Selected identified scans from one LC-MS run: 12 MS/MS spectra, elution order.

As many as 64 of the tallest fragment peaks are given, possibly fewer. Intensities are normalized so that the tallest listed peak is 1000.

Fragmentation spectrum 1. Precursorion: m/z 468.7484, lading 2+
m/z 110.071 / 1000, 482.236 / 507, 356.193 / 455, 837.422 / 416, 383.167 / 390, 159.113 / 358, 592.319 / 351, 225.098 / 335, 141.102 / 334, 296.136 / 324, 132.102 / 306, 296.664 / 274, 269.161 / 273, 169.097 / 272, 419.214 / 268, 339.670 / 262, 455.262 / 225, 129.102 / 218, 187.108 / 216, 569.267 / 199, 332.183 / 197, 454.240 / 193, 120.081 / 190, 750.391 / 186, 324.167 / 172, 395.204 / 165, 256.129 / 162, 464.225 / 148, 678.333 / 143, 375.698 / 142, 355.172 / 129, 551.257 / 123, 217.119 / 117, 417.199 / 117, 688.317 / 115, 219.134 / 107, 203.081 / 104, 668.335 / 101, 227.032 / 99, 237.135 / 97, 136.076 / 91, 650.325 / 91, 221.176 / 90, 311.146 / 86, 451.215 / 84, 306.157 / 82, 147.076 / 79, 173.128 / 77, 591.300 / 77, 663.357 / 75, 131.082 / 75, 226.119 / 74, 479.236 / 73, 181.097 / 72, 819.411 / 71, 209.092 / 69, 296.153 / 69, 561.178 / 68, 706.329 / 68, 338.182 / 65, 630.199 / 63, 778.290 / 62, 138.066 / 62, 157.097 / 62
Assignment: VSSAHVSHL (prob. 0.99)
Labelled peaks: 110.07 -> imm H; 132.10 -> y1; 159.11 -> a2; 169.10 -> b2-H2O; 187.11 -> b2; 225.10 -> int SH; 237.14 -> int HV; 256.13 -> b3-H2O; 269.16 -> y2; 296.14 -> int SAH; 296.66 -> y5^2; 306.16 -> int HVS-H2O; 324.17 -> int HVS; 332.18 -> y6^2; 338.18 -> y3-H2O; 356.19 -> y3; 375.70 -> y7^2; 383.17 -> int SSAH; 395.20 -> int SAHV; 419.21 -> y8^2; 454.24 -> a5; 455.26 -> y4; 464.23 -> b5-H2O; 482.24 -> b5; 592.32 -> y5; 650.33 -> b7-H2O; 663.36 -> y6; 668.34 -> b7; 750.39 -> y7; 819.41 -> y8-H2O; 837.42 -> y8

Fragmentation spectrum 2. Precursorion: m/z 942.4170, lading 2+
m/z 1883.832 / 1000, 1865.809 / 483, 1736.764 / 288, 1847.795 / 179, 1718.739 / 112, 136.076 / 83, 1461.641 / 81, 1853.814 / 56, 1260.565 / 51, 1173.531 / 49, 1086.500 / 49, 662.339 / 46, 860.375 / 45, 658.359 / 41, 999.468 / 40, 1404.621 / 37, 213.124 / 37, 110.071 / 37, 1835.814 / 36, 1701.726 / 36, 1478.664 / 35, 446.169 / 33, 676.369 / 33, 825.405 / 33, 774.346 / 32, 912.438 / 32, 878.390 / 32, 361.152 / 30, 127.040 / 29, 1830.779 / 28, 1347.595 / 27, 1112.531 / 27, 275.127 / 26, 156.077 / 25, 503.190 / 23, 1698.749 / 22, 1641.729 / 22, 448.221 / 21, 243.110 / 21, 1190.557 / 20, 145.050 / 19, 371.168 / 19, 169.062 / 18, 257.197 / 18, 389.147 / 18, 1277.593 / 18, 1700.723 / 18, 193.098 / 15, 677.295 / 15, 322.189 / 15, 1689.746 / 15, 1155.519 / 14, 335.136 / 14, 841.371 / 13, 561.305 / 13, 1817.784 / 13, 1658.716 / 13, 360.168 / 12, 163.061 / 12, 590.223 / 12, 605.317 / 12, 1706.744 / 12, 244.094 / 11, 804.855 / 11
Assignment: QGGYGGSSSSSSYGSGRRF (prob. 0.90)
Labelled peaks: 136.08 -> imm Y; 169.06 -> b2-NH3; 243.11 -> b3; 322.19 -> y2; 335.14 -> int GGYG; 389.15 -> b4-NH3; 446.17 -> b5-NH3; 503.19 -> b6-NH3; 590.22 -> b7-NH3; 605.32 -> y5-NH3; 662.34 -> y6-NH3; 825.41 -> y7-NH3; 841.37 -> y17-NH3^2; 878.39 -> y18^2; 912.44 -> y8-NH3; 999.47 -> y9-NH3; 1086.50 -> y10-NH3; 1173.53 -> y11-NH3; 1190.56 -> y11; 1260.57 -> y12-NH3; 1277.59 -> y12; 1347.60 -> y13-NH3; 1404.62 -> y14-NH3; 1461.64 -> y15-NH3; 1478.66 -> y15; 1641.73 -> y16; 1698.75 -> y17; 1701.73 -> b18-NH3; 1718.74 -> b18; 1883.83 -> precursor

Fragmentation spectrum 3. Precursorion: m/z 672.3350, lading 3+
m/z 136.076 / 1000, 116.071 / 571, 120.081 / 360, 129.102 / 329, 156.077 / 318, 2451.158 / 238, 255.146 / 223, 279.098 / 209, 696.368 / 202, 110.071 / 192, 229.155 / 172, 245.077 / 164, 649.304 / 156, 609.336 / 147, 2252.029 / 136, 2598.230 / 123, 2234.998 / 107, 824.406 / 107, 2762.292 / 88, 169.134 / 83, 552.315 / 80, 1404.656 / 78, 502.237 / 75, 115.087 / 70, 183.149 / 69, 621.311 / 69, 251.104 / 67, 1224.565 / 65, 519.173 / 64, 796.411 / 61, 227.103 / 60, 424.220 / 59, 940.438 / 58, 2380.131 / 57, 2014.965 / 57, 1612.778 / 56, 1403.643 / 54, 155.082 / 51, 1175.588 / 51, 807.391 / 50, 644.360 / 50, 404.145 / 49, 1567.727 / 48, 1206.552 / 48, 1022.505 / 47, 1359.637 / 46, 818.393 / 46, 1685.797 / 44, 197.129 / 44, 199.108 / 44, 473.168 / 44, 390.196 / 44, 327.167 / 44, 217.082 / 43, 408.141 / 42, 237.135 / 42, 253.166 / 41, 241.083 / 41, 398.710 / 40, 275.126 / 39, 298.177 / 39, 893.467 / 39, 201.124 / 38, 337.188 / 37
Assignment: NDKRFYPESSYKSTPVP (prob. 0.90)
Labelled peaks: 116.07 -> y1; 120.08 -> imm F; 136.08 -> imm Y; 197.13 -> y2-H2O; 298.18 -> int TPV; 796.41 -> a6; 807.39 -> b6-NH3; 824.41 -> b6; 893.47 -> y15^2; 1206.55 -> b10-H2O; 1224.57 -> b10; 1685.80 -> b14-H2O

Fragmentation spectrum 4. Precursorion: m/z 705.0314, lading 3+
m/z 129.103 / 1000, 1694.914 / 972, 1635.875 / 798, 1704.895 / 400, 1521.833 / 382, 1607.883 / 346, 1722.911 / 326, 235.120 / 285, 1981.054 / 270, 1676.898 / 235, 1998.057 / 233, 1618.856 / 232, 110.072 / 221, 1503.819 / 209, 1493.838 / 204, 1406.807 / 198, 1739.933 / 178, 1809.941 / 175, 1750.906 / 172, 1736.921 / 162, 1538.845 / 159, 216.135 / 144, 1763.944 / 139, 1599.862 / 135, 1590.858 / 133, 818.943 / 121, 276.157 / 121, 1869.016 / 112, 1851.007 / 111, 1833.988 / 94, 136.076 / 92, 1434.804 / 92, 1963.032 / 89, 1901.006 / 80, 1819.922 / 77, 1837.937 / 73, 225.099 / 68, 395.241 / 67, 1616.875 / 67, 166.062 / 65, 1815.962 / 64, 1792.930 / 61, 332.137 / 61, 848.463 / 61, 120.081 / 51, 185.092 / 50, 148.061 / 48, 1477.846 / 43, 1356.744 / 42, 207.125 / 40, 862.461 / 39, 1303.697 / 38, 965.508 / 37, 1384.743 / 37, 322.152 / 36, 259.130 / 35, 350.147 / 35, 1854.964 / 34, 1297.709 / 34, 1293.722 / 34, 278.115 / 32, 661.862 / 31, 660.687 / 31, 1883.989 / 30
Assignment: DPHSPSRFRVIGSLSNSKE (prob. 0.90)
Labelled peaks: 110.07 -> imm H; 120.08 -> imm F; 148.06 -> y1; 185.09 -> a2; 259.13 -> y2-NH3; 276.16 -> y2; 322.15 -> a3; 332.14 -> b3-H2O; 350.15 -> b3; 1618.86 -> b15-H2O; 1722.91 -> a16; 1750.91 -> b16; 1763.94 -> y16; 1809.94 -> a17; 1819.92 -> b17-H2O; 1837.94 -> b17; 1883.99 -> y17-NH3; 1901.01 -> y17; 1998.06 -> y18

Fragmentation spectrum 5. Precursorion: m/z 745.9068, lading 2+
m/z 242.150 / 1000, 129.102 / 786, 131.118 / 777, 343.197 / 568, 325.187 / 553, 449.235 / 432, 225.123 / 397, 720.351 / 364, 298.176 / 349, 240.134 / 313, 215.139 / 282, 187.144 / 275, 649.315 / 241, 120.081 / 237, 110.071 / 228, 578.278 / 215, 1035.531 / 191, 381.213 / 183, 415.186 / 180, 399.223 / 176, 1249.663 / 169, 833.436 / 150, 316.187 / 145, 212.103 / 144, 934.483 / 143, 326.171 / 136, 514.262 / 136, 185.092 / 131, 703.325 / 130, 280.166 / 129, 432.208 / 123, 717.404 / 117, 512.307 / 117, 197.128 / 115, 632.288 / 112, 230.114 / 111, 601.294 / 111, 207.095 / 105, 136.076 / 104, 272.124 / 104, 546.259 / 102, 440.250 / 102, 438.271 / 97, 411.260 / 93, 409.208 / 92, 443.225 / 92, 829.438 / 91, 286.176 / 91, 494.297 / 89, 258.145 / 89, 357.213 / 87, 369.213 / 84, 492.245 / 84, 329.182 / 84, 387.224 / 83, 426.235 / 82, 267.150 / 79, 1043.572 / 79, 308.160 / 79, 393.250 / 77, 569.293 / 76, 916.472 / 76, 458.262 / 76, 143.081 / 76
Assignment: LQTLTTIAAEKNST (prob. 0.99)
Labelled peaks: 143.08 -> int AA; 187.14 -> int TL-CO; 197.13 -> int TL-H2O; 207.10 -> y2; 212.10 -> int QT-H2O; 215.14 -> int TL; 225.12 -> b2-NH3; 230.11 -> int QT; 240.13 -> int EK-H2O; 242.15 -> b2; 258.15 -> int EK; 272.12 -> int AAE; 286.18 -> int TIA; 298.18 -> int TLT-H2O; 316.19 -> int TLT; 325.19 -> b3-H2O; 326.17 -> b3-NH3; 329.18 -> int AEK; 343.20 -> b3; 357.21 -> int TIAA; 387.22 -> int TTIA; 432.21 -> y4-NH3; 438.27 -> b4-H2O; 443.23 -> int AEKN; 449.24 -> y4; 578.28 -> y5; 632.29 -> y6-NH3; 649.32 -> y6; 703.33 -> y7-NH3; 720.35 -> y7; 833.44 -> y8; 916.47 -> y9-H2O; 934.48 -> y9; 1035.53 -> y10; 1249.66 -> y12

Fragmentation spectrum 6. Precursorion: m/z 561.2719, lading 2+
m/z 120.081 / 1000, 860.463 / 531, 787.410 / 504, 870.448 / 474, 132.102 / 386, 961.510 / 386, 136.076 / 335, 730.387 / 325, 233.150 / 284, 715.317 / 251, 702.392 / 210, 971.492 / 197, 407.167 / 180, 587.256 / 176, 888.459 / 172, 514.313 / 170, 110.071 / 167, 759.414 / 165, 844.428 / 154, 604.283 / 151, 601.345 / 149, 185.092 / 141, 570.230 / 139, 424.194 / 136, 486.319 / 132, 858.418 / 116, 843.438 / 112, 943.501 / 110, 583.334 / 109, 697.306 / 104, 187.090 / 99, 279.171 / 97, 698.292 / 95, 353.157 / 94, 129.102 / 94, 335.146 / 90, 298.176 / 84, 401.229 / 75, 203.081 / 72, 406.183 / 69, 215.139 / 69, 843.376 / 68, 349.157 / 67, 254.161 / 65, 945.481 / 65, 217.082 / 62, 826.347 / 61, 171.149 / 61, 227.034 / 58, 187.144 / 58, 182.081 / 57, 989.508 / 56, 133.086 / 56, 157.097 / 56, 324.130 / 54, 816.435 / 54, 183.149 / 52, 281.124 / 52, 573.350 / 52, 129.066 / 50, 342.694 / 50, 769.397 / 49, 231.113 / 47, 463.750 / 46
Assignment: QSHAYQQFL (prob. 0.99)
Labelled peaks: 110.07 -> imm H; 120.08 -> imm F; 132.10 -> y1; 136.08 -> imm Y; 279.17 -> y2; 335.15 -> b3-H2O; 349.16 -> b6-H2O^2; 353.16 -> b3; 406.18 -> b4-H2O; 407.17 -> b4-NH3; 424.19 -> b4; 570.23 -> b5-NH3; 587.26 -> b5; 697.31 -> b6-H2O; 698.29 -> b6-NH3; 715.32 -> b6; 826.35 -> b7-NH3; 843.38 -> b7
Further peaks fit a co-eluting peptide: RPFISEGTTL, charge 2, m/z 560.80; its peaks: 233.15 -> y2; 254.16 -> b2; 401.23 -> b3; 514.31 -> b4; 601.35 -> b5; 730.39 -> b6; 787.41 -> b7; 888.46 -> b8; 989.51 -> b9

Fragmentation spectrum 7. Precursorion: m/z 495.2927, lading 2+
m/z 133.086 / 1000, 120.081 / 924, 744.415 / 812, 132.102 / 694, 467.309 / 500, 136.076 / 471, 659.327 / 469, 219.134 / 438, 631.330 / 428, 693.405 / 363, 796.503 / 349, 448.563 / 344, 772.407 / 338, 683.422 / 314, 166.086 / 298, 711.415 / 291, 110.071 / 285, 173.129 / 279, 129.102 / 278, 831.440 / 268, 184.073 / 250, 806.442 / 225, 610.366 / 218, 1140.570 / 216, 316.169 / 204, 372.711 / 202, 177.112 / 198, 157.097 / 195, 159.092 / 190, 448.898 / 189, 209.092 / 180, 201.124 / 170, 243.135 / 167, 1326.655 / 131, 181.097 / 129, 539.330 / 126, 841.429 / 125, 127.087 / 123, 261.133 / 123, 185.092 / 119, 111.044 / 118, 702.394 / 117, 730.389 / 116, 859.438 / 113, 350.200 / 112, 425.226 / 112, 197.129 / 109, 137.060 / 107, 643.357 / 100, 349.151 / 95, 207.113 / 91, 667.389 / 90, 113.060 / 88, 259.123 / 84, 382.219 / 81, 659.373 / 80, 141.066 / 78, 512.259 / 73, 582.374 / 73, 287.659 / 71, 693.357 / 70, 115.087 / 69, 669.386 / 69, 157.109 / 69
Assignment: RPLTAATLF (prob. 0.90)
Labelled peaks: 120.08 -> imm F; 166.09 -> y1; 539.33 -> b5; 582.37 -> a6; 610.37 -> b6; 683.42 -> a7; 693.41 -> b7-H2O; 711.42 -> b7
Further peaks fit a co-eluting peptide: GPNRSFLSL, charge 2, m/z 495.77; its peaks: 132.10 -> y1; 219.13 -> y2; 425.23 -> b4; 512.26 -> b5; 659.33 -> b6; 772.41 -> b7; 859.44 -> b8

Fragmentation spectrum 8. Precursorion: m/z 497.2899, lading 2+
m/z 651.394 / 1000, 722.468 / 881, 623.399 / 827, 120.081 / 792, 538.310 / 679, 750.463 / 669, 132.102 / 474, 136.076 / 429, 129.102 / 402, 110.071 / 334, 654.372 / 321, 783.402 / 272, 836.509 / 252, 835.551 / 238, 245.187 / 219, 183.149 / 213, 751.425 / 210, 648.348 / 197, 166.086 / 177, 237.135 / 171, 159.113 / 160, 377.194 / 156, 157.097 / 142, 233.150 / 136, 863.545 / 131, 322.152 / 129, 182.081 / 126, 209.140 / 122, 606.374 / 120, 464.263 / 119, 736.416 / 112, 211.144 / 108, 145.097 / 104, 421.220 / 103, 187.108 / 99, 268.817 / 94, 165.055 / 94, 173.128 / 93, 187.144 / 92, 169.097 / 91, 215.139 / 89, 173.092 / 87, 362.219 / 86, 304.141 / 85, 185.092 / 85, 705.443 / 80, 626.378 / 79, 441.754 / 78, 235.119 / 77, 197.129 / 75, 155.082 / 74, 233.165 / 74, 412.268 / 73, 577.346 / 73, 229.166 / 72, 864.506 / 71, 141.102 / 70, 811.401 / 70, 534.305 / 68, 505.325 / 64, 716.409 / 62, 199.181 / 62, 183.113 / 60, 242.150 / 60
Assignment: SPHVLNLTL (prob. 0.90)
Labelled peaks: 110.07 -> imm H; 132.10 -> y1; 157.10 -> a2; 185.09 -> b2; 215.14 -> y2-H2O; 233.15 -> y2; 304.14 -> b3-H2O; 322.15 -> b3; 421.22 -> b4; 534.31 -> b5; 648.35 -> b6

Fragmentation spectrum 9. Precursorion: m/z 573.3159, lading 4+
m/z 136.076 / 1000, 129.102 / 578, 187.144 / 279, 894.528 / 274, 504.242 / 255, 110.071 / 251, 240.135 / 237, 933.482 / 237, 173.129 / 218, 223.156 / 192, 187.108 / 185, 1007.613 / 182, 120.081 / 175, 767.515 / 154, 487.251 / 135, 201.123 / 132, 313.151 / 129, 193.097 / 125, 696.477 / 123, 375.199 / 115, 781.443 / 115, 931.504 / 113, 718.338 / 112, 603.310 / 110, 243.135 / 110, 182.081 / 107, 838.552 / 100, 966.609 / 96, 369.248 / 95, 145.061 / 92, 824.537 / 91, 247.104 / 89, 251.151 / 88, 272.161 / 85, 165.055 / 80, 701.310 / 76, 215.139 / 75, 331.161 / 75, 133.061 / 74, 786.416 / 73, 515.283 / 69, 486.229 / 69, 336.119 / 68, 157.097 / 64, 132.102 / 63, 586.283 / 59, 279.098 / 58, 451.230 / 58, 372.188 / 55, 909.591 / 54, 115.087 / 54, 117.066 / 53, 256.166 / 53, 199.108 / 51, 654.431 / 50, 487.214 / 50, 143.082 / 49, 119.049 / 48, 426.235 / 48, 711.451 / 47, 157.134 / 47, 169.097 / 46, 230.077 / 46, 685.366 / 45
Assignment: SGVSLAALKKALAAAGYDVEKNN (prob. 0.90)
Labelled peaks: 117.07 -> a2; 133.06 -> y1; 136.08 -> imm Y; 145.06 -> b2; 230.08 -> y2-NH3; 247.10 -> y2; 256.17 -> int LAA; 272.16 -> int SLA; 313.15 -> b4-H2O; 331.16 -> b4; 336.12 -> int GYD; 369.25 -> int LAAL; 372.19 -> int EKN; 375.20 -> y3; 426.24 -> b5-H2O; 486.23 -> y4-H2O; 487.21 -> y4-NH3; 504.24 -> y4; 515.28 -> b6; 586.28 -> y5-NH3; 603.31 -> y5; 701.31 -> y6-NH3; 718.34 -> y6

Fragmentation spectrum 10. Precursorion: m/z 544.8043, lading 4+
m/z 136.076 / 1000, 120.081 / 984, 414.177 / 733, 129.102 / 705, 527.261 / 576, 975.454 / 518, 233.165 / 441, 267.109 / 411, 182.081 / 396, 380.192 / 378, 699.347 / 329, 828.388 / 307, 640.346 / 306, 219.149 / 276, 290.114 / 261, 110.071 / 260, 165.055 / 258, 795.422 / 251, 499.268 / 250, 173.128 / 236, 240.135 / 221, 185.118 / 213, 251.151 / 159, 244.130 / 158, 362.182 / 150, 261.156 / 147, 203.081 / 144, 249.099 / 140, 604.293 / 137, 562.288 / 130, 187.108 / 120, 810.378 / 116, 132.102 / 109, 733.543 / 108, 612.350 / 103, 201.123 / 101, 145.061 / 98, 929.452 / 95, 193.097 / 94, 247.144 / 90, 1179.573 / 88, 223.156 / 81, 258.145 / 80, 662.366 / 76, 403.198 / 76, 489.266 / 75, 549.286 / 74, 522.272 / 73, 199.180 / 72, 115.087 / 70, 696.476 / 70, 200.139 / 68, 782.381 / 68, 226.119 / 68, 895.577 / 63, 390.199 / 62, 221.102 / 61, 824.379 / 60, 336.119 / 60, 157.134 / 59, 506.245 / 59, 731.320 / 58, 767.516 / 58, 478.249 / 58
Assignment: SGVSLAALKKALAAAGYDVEKN (prob. 0.90)
Labelled peaks: 136.08 -> imm Y; 145.06 -> b2; 226.12 -> b3-H2O; 244.13 -> b3; 261.16 -> y2; 390.20 -> y3; 489.27 -> y4; 604.29 -> y5; 824.38 -> y7

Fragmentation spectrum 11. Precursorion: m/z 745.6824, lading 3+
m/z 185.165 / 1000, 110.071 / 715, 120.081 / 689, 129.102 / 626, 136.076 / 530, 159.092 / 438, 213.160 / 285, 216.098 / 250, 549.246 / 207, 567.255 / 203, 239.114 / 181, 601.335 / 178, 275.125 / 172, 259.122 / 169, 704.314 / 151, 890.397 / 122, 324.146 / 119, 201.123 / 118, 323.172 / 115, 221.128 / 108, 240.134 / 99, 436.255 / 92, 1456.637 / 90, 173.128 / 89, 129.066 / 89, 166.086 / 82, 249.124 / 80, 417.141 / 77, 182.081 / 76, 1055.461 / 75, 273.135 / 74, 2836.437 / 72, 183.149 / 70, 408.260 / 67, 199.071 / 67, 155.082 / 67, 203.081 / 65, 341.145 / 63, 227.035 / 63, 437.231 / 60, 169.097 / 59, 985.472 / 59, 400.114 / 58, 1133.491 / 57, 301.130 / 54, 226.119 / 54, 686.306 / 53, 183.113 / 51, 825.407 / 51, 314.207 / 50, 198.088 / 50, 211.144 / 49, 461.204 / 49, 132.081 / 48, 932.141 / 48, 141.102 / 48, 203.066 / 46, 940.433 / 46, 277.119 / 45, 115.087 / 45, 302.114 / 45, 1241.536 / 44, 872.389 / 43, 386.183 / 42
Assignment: IVTNWDDMEKIWHHTFY (prob. 0.90)
Labelled peaks: 110.07 -> imm H; 120.08 -> imm F; 136.08 -> imm Y; 159.09 -> imm W; 173.13 -> int VT-CO; 182.08 -> y1; 183.11 -> int VT-H2O; 185.17 -> a2; 198.09 -> int TN-H2O; 201.12 -> int VT; 213.16 -> b2; 216.10 -> int TN; 221.13 -> int TF-CO; 239.11 -> int HT; 249.12 -> int TF; 273.14 -> int NW-CO; 275.13 -> y4-H2O^2; 301.13 -> int NW; 302.11 -> int WD; 314.21 -> b3; 324.15 -> int WH; 386.18 -> int HTF; 417.14 -> int WDD; 437.23 -> int IWH; 461.20 -> int WHH; 549.25 -> y4-H2O; 567.26 -> y4; 686.31 -> y5-H2O; 704.31 -> y5; 872.39 -> y6-H2O; 890.40 -> y6; 985.47 -> y7-H2O

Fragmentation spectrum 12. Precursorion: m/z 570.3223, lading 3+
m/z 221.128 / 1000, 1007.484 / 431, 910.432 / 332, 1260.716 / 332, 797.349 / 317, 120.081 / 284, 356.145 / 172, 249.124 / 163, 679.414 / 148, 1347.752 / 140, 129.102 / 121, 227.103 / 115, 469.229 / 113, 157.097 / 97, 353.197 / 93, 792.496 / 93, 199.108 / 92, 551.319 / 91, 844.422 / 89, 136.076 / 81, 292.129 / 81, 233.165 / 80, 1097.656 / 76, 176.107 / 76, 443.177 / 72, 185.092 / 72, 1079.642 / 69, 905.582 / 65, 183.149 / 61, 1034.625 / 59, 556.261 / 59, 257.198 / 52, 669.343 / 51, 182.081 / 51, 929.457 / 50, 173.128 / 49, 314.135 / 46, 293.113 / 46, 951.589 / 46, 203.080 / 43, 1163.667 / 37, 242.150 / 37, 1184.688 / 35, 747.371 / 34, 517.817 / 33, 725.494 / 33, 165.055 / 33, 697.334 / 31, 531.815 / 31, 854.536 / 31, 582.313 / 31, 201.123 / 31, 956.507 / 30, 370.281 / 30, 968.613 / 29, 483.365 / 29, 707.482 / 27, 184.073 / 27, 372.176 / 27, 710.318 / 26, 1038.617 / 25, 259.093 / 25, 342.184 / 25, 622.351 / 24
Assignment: TFISPEELIKKLQY (prob. 0.99)
Labelled peaks: 120.08 -> imm F; 136.08 -> imm Y; 157.10 -> int SP-CO; 173.13 -> int IS-CO; 182.08 -> y1; 185.09 -> int SP; 199.11 -> int PE-CO; 201.12 -> int IS; 221.13 -> a2; 227.10 -> int PE; 242.15 -> int LQ; 249.12 -> b2; 257.20 -> int KK; 259.09 -> int EE; 292.13 -> y2-H2O; 293.11 -> y2-NH3; 314.14 -> int SPE; 356.15 -> int PEE; 370.28 -> int IKK; 372.18 -> int EEL; 443.18 -> int SPEE; 469.23 -> int PEEL; 483.37 -> int LIKK; 517.82 -> y8^2; 551.32 -> y4; 582.31 -> int PEELI; 622.35 -> y10-NH3^2; 679.41 -> y5; 792.50 -> y6; 905.58 -> y7; 1034.63 -> y8; 1163.67 -> y9; 1260.72 -> y10; 1347.75 -> y11

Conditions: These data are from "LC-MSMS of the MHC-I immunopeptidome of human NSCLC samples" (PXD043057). Organism: Homo sapiens. Experimental condition: material: lung tumor tissue; clinical group: non-small cell lung carcinoma; extract: MHC class I immunoprecipitation (W6/32), eluted peptides. Protease: none. Data were collected on orbitrap.